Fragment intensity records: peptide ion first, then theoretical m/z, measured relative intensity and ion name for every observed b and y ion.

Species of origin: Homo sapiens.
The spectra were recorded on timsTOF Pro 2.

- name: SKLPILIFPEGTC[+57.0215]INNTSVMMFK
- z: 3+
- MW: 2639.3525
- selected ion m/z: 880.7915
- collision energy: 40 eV
Product m/z,int,Ion
294.181,62,y2
329.218,65,b3
425.222,51,y3
539.355,21,b5
556.262,44,y4
648.882,100,b12^2+
652.439,32,b6
655.331,65,y5
728.897,59,b13^2+
742.363,53,y6
765.523,70,b7
816.365,52,y14^2+
843.410,35,y7
912.592,48,b8
938.426,90,y16^2+
957.453,26,y8
1043.056,60,b19^2+
1051.510,42,y18^2+
1071.496,47,y9
1108.052,61,y19^2+
1184.580,33,y10

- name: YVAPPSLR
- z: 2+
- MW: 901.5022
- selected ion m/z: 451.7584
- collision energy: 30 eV
Product m/z,int,Ion
263.139,29,b2
288.203,30,y2
472.288,56,y4
569.341,100,y5
640.378,47,y6
739.446,3,y7

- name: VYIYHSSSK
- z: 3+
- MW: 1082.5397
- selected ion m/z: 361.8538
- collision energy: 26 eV
Product m/z,int,Ion
161.092,6,y3^2+
234.145,60,y2
321.177,57,y3
354.669,100,y6^2+
408.209,80,y4
411.211,99,y7^2+
492.743,73,y8^2+
545.268,54,y5
708.331,56,y6
821.415,60,y7

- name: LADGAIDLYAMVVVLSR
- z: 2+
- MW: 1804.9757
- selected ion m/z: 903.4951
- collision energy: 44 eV
Product m/z,int,Ion
262.151,19,y2
300.155,31,b3
357.177,26,b4
375.235,19,y3
428.214,100,b5
474.303,30,y4
541.298,43,b6
573.372,31,y5
656.325,53,b7
672.440,49,y6
769.409,31,b8
803.481,46,y7
874.518,32,y8
932.472,27,b9
1003.509,4,b10
1037.581,35,y9
1134.550,13,b11
1150.665,23,y10
1233.618,45,b12
1265.692,43,y11
1378.776,23,y12
1449.813,10,y13
1506.835,8,y14
1692.899,26,y16

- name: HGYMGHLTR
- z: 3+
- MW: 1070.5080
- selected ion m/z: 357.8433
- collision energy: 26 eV
Product m/z,int,Ion
263.658,51,y4^2+
276.167,23,y2
342.140,37,b6^2+
358.151,25,b3
389.251,72,y3
467.732,29,y8^2+
489.191,28,b4
526.310,24,y4
546.213,26,b5
583.331,100,y5
683.272,28,b6
714.372,36,y6

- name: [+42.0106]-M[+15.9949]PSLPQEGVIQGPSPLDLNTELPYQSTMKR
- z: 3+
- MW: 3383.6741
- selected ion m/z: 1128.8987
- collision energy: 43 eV
Product m/z,int,Ion
848.422,94,y14^2+
1401.211,100,y25^2+

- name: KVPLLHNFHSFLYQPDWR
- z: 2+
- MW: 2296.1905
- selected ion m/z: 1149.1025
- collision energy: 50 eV
Product m/z,int,Ion
361.198,55,y2
438.307,75,b4
551.392,25,b5
573.278,95,y4
701.337,89,y5
802.493,57,b7
949.562,100,b8
977.484,72,y7
1173.653,68,b10
1211.584,76,y9

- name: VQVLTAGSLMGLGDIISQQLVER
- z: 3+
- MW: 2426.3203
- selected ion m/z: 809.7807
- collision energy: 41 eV
Product m/z,int,Ion
228.134,47,b2
304.162,32,y2
327.203,53,b3
403.230,38,y3
430.235,25,y7^2+
440.287,35,b4
516.314,48,y4
541.334,20,b5
612.372,33,b6
629.344,46,y11^2+
644.373,58,y5
669.393,64,b7
714.396,36,y13^2+
756.425,46,b8
772.431,46,y6
779.917,39,y14^2+
836.459,22,y15^2+
859.463,100,y7
869.509,28,b9
944.004,42,y18^2+
972.547,68,y8
1000.550,9,b10
1057.571,22,b11
1085.631,20,y9
1170.655,14,b12
1200.658,23,y10
1227.677,21,b13
1257.680,24,y11
1342.703,59,b14
1370.764,9,y12
1427.785,18,y13
1455.788,41,b15
1558.826,4,y14

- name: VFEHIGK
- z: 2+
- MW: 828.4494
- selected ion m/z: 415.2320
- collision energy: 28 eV
Product m/z,int,Ion
204.134,55,y2
454.277,87,y4
513.246,57,b4
583.320,50,y5
730.388,100,y6

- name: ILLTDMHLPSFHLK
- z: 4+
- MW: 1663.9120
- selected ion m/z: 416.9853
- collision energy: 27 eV
Product m/z,int,Ion
397.256,86,y3
544.324,100,y4
728.409,82,y6
841.493,87,y7
978.552,61,y8

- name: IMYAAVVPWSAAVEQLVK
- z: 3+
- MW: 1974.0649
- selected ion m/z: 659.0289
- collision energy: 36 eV
Product m/z,int,Ion
408.195,47,b3
429.258,60,y8^2+
550.269,74,b5
614.340,100,y11^2+
616.366,42,y5
649.338,55,b6
715.435,62,y6
786.472,52,y7
944.541,73,y9

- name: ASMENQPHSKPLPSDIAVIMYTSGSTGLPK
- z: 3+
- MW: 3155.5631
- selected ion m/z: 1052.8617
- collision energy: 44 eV
Product m/z,int,Ion
357.250,58,y3
373.706,8,y8^2+
414.271,59,y4
515.319,61,y5
659.372,59,y7
660.822,66,b12^2+
661.261,53,b6
709.348,88,b13^2+
746.404,67,y8
810.378,100,b15^2+
847.452,46,y9
866.920,81,b16^2+
902.438,97,b17^2+
951.973,58,b18^2+
1008.515,91,b19^2+
1010.515,67,y10
1024.043,53,y20^2+
1074.035,70,b20^2+
1110.500,19,b10
1131.606,76,y22^2+
1141.556,32,y11
1155.567,67,b21^2+
1249.606,75,b23^2+
1254.640,58,y12
1278.117,42,b24^2+
1320.636,17,b12
1321.633,58,b25^2+
1353.708,36,y13
1424.745,37,y14
1504.721,8,b14

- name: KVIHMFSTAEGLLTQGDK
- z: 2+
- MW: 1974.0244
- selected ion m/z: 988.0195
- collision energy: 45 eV
Product m/z,int,Ion
447.220,72,y4
661.352,100,y6
756.423,51,b6
774.436,55,y7
831.457,68,y8
944.502,67,b8
1015.539,50,b9
1144.582,55,b10
1219.616,84,y12